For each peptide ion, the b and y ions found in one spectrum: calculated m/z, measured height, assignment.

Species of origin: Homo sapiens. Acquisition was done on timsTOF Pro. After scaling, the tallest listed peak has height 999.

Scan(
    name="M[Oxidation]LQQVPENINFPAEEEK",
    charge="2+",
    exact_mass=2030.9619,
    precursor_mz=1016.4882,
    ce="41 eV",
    masses=np.array([1416.664, 1190.569, 1069.535, 963.442, 849.399, 842.408, 713.365, 702.330, 616.312, 517.244, 405.198, 389.185]),
    heights=np.array([359, 310, 504, 718, 679, 213, 659, 378, 882, 951, 999, 815]),
    ann=["y12", "y10", "b9", "y8", "y7", "b7", "b6", "y6", "b5", "b4", "y3", "b3"]
)

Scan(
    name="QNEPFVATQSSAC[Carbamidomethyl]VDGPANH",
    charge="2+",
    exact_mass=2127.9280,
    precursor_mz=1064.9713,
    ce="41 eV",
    masses=np.array([1343.564, 1027.426, 887.426, 786.378, 715.341, 610.258, 495.231]),
    heights=np.array([244, 921, 810, 943, 999, 932, 755]),
    ann=["y13", "y10", "b8", "b7", "b6", "y6", "y5"]
)

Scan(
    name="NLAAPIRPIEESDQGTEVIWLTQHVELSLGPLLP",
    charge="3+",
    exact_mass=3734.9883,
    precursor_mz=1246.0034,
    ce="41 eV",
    masses=np.array([809.513, 696.429, 609.397, 496.313, 229.155]),
    heights=np.array([736, 505, 999, 778, 799]),
    ann=["y8", "y7", "y6", "y5", "y2"]
)

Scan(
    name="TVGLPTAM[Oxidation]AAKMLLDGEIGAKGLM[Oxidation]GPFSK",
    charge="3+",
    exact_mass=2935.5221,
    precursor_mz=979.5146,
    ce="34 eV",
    masses=np.array([1221.666, 1188.612, 1108.582, 980.523, 914.981, 858.439, 787.402, 765.407, 704.369, 611.337]),
    heights=np.array([401, 654, 243, 821, 906, 663, 850, 448, 999, 887]),
    ann=["y12", "b12", "y11", "y9", "b18(2+)", "b9", "b8", "b15(2+)", "y14(2+)", "y12(2+)"]
)

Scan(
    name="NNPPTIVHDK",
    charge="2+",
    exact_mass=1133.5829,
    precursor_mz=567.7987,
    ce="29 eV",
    masses=np.array([988.485, 906.504, 873.458, 809.452, 736.399, 712.399, 611.351, 498.267, 399.199, 229.093]),
    heights=np.array([404, 999, 89, 271, 404, 404, 207, 571, 472, 364]),
    ann=["b9", "y8", "b8", "y7", "b7", "y6", "y5", "y4", "y3", "b2"]
)

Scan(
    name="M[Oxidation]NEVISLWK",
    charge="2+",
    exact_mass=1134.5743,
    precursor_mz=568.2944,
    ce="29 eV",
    masses=np.array([988.546, 874.503, 803.397, 745.461, 690.313, 646.392, 603.281, 533.308, 490.197, 446.276, 391.128, 333.192, 262.086]),
    heights=np.array([236, 651, 384, 922, 215, 819, 518, 604, 559, 999, 579, 533, 538]),
    ann=["y8", "y7", "b7", "y6", "b6", "y5", "b5", "y4", "b4", "y3", "b3", "y2", "b2"]
)

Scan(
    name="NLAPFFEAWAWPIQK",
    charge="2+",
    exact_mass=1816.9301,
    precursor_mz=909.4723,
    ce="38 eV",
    masses=np.array([1519.773, 1422.720, 999.541, 928.504, 890.441, 819.404, 742.425, 671.388, 485.308, 299.171, 275.171]),
    heights=np.array([335, 140, 360, 329, 225, 122, 713, 372, 439, 518, 999]),
    ann=["y12", "y11", "y8", "y7", "b8", "b7", "y6", "y5", "y4", "b3", "y2"]
)

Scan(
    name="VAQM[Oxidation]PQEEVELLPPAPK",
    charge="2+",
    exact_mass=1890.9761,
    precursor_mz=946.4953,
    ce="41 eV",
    masses=np.array([800.361, 735.476, 509.308, 446.207, 412.255, 299.171]),
    heights=np.array([999, 575, 633, 410, 697, 554]),
    ann=["b7", "y7", "y5", "b4", "y4", "b3"]
)

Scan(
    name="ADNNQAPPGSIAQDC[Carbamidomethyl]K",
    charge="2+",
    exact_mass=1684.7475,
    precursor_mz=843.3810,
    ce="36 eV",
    masses=np.array([1072.509, 621.266, 614.253, 550.229, 543.216, 415.157]),
    heights=np.array([999, 419, 433, 478, 624, 404]),
    ann=["y10", "y5", "b6", "y4", "b5", "b4"]
)

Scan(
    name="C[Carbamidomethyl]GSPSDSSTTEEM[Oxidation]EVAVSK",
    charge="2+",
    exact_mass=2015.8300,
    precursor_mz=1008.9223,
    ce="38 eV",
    masses=np.array([879.315, 778.267, 691.235, 404.250, 333.213]),
    heights=np.array([370, 500, 725, 999, 129]),
    ann=["b9", "b8", "b7", "y4", "y3"]
)

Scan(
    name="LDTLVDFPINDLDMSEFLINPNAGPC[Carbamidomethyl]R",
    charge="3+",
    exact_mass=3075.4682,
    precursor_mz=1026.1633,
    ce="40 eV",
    masses=np.array([1387.679, 1258.636, 1137.038, 1014.551, 998.484, 885.400, 804.414, 771.357, 674.304, 657.345, 489.224, 443.250, 330.166]),
    heights=np.array([242, 255, 359, 196, 522, 464, 392, 294, 457, 914, 803, 340, 999]),
    ann=["y12", "y11", "y20(2+)", "b9", "y9", "y8", "b7", "y7", "y6", "b6", "y4", "b4", "b3"]
)

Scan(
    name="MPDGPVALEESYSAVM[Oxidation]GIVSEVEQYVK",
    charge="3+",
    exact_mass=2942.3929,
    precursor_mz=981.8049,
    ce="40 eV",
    masses=np.array([981.489, 910.434, 827.921, 765.414, 699.353, 668.307, 666.346, 597.270, 537.303, 409.245]),
    heights=np.array([283, 522, 790, 477, 999, 156, 708, 566, 760, 962]),
    ann=["y8", "b9", "y15(2+)", "y6", "y12(2+)", "b7", "y5", "b6", "y4", "y3"]
)

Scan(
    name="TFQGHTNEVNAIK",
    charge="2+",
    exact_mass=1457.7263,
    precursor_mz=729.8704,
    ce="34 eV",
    masses=np.array([1210.617, 1025.537, 1014.464, 888.479, 787.431, 571.262, 445.277, 331.234]),
    heights=np.array([307, 418, 649, 478, 487, 666, 999, 615]),
    ann=["y11", "y9", "b9", "y8", "y7", "b5", "y4", "y3"]
)